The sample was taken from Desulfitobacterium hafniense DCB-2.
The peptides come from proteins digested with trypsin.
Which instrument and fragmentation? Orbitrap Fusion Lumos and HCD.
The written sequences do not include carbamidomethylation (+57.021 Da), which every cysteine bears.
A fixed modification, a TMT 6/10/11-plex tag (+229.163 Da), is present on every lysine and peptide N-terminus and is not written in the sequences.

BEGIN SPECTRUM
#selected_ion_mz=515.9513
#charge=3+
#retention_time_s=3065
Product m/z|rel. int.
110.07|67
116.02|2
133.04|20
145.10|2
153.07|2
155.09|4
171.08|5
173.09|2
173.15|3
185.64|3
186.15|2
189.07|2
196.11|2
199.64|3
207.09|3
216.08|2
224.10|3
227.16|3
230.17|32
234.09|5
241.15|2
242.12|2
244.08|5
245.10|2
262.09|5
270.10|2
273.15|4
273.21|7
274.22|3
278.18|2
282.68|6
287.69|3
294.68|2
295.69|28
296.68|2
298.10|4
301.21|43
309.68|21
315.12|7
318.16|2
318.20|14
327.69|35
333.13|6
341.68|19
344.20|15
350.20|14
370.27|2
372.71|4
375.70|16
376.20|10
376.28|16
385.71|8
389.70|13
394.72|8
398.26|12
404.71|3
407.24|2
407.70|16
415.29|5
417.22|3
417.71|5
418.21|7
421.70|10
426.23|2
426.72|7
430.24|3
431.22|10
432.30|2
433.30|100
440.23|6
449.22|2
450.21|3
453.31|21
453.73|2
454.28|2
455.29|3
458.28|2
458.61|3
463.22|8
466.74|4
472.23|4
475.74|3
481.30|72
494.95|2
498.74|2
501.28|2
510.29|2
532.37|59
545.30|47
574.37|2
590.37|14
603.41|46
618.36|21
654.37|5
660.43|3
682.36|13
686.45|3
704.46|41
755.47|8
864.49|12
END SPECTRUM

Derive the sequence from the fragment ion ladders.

Converting the precursor at m/z 515.9513 (3+) to neutral mass gives 1544.832 Da.

y ladder, starting at 19.018 for water plus a proton, read from the C-terminus:
y1 376.28: +357.26 = K(+229.16)
y2 433.30: +57.02 = G
y3 532.37: +99.07 = V
y4 603.41: +71.04 = A
y5 704.46: +101.05 = T
y6 864.49: +160.03 = C(+57.02)
Remaining mass between the last y ion and MH+: 681.35 = residues not identified by this step

The b ladder begins at 1.007 (a proton) and is read from the N-terminus:
b1 301.21: +300.20 = A with the terminal +229.16
b2 398.26: +97.05 = P
b3 545.30: +147.04 = M(+15.99)
b4 682.36: +137.06 = H

Peptide matched to the spectrum: APM[Oxidation]HCTAVGK, computed mass 1544.821 Da.

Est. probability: 99%
Ions assigned: 376.28 (y1); 433.30 (y2); 532.37 (y3); 603.41 (y4); 704.46 (y5); 864.49 (y6); 501.28 (y7++); 301.21 (b1); 398.26 (b2); 545.30 (b3); 682.36 (b4); 341.68 (b4++); 421.70 (b5++); 472.23 (b6++); 415.29 (y2-H2O); 686.45 (y5-H2O); 481.30 (b3-CH4SO); 618.36 (b4-CH4SO); 463.22 (b6-H2O++); 498.74 (b7-H2O++); 273.21 (a1); 370.27 (a2); 654.37 (a4); 145.10 (int(TA-CO)); 173.09 (int(TA)); 234.09 (int(CT-CO)); 244.08 (int(CT-H2O)); 245.10 (int(PM[Oxidation])); 262.09 (int(CT)); 270.10 (int(HC-CO)); 298.10 (int(HC)); 315.12 (int(CTA-H2O)); 333.13 (int(CTA)); 110.07 (immonium H); 133.04 (immonium C(cam)); 230.17 (tag ion)